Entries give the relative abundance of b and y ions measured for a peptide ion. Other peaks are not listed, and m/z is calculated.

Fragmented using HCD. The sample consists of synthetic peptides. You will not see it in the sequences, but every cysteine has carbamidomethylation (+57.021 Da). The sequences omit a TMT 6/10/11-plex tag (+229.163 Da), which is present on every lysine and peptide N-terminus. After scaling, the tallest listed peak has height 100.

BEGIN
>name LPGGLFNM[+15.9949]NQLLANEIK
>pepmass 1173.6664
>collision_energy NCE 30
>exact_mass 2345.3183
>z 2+
       m/z  intensità assegnazione
   343.254        100         b1
   376.276         50         y1
   489.360         27         y2
   497.328          5         b3
   554.350          5         b4
   618.402          9         y3
   667.434         14         b5
   732.445         27         y4
   803.482         41         y5
   814.502         14         b6
   916.567         27         y6
   928.545          9         b7
  1002.543         91      y16++
  1029.651         14         y7
  1157.709          9         y8
  1271.752         14         y9
  1317.682          5        b10
  1430.766          9        b11
  1532.830          9        y11
  1543.850          9        b12
  1614.888          5        b13
  1679.899          5        y12
  1857.973          5        b15
  1907.026          5        y15
  1971.057          5        b16
END

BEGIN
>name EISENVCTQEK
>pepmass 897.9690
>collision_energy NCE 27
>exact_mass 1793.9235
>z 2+
       m/z  intensità assegnazione
   359.213        100         b1
   376.276         82         y1
   472.297         72         b2
   505.318         38         y2
   559.329         28         b3
   633.377         23         y3
   688.371         48         b4
   734.425         29         y4
   802.414         45         b5
   894.455         64         y5
   901.483         52         b6
   993.524         16         y6
  1061.513         13         b7
  1107.567         23         y7
  1162.561          9         b8
  1236.609          7         y8
  1290.620          8         b9
  1323.641         24         y9
  1419.662         11        b10
  1436.725         13        y10
END

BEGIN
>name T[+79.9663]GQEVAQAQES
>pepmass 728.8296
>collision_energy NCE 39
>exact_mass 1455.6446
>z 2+
       m/z  intensità assegnazione
   106.050         18         y1
   235.092          6         y2
   363.151         23         y3
   411.184         24         b1
   434.188          1         y4
   468.206          4         b2
   596.264         26         b3
   725.307        100         b4
   824.375         54         b5
   895.412         36         b6
  1023.471         13         b7
  1094.508          6         b8
END

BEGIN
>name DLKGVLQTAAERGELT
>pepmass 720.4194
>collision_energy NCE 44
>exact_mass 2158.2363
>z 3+
       m/z  intensità assegnazione
   120.066          7         y1
   233.150          7         y2
   345.197        100         b1
   408.273         18       b3++
   436.784         55       b4++
   458.281         19         b2
   486.318         54       b5++
   542.860         32       b6++
   575.315         12         y5
   606.889         30       b7++
   657.413         17       b8++
   692.932         10       b9++
   704.357          2         y6
   728.450          6      b10++
   775.394          5         y7
   792.972          3      b11++
   815.539          5         b3
   846.432          9         y8
   851.488          1      y14++
   872.561          5         b4
   908.031          3      y15++
   947.479          8         y9
   971.629          4         b5
  1075.538          5        y10
  1084.713          2         b6
  1188.622          6        y11
  1287.690          1        y12
  1344.712          6        y13
END

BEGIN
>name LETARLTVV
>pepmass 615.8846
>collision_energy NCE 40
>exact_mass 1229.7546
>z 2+
       m/z  intensità assegnazione
   118.086          3         y1
   217.155          9         y2
   343.254        100         b1
   400.745         30       b5++
   457.287          3       b6++
   472.297         21         b2
   507.811         14       b7++
   557.345          8       b8++
   573.345         18         b3
   587.388          2         y5
   644.382         15         b4
   658.425          4         y6
   759.472         14         y7
   888.515         13         y8
  1014.615          1         b7
END

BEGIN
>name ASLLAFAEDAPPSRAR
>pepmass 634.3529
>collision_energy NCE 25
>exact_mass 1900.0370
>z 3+
       m/z  intensità assegnazione
   175.119          6         y1
   246.156          1         y2
   301.207          2         b1
   342.201         16       y6++
   377.720        100       y7++
   388.239          1         b2
   435.233          8       y8++
   499.754          1       y9++
   501.323          3         b3
   586.342          3         y5
   614.407          8         b4
   683.395          9         y6
   685.445         15         b5
   757.410          1      y14++
   800.926          2      y15++
   828.451          3      b14++
   832.513          8         b6
   863.970          5      b15++
   869.459          2         y8
   903.550          4         b7
  1032.593          3         b8
  1147.620         40         b9
  1218.657          6        b10
END

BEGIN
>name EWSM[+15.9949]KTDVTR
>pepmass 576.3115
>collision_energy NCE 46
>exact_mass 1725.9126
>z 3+
       m/z  intensità assegnazione
   175.119        100         y1
   276.167          7         y2
   359.213         61         b1
   375.235         77         y3
   474.787         10       y6++
   490.262         22         y4
   545.292         21         b2
   591.310          7         y5
   632.324         21         b3
   676.850          4       b7++
  1352.692          6         b7
END

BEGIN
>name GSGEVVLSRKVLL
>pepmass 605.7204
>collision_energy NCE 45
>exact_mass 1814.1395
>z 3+
       m/z  intensità assegnazione
   132.102          2         y1
   245.186          4         y2
   287.192         14         b1
   374.224          9         b2
   431.245         16         b3
   472.826          3       y6++
   529.368          2       y7++
   557.825          8       b9++
   560.288        100         b4
   578.903          2       y8++
   659.356         69         b5
   701.512          8         y4
   721.469          1      y11++
   758.425         34         b6
   764.985          6      y12++
   871.509          7         b7
   944.645          4         y6
   958.541          3         b8
  1057.729          3         y7
  1114.642          5         b9
  1156.798          2         y8
END

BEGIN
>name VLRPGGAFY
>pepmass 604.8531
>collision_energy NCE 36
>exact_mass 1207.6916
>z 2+
       m/z  intensità assegnazione
   182.081         57         y1
   329.150         70         y2
   329.239         61         b1
   348.242          5       b4++
   376.753          5       b5++
   405.263         14       b6++
   440.782         34       b7++
   442.323         45         b2
   514.316         45       b8++
   598.424         32         b3
   611.282        100         y6
   767.383         14         y7
   809.519         12         b6
   880.468         86         y8
  1027.625          9         b8
END

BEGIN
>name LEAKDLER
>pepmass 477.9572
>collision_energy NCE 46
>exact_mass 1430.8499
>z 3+
       m/z  intensità assegnazione
   175.119        100         y1
   304.162          8         y2
   343.254         21         b1
   417.246         59         y3
   450.800         12       b4++
   472.297         39         b2
   480.787          3       y6++
   508.313         49       b5++
   532.273          8         y4
   543.334         13         b3
   545.309          4       y7++
   564.855          1       b6++
  1089.610          2         y7
END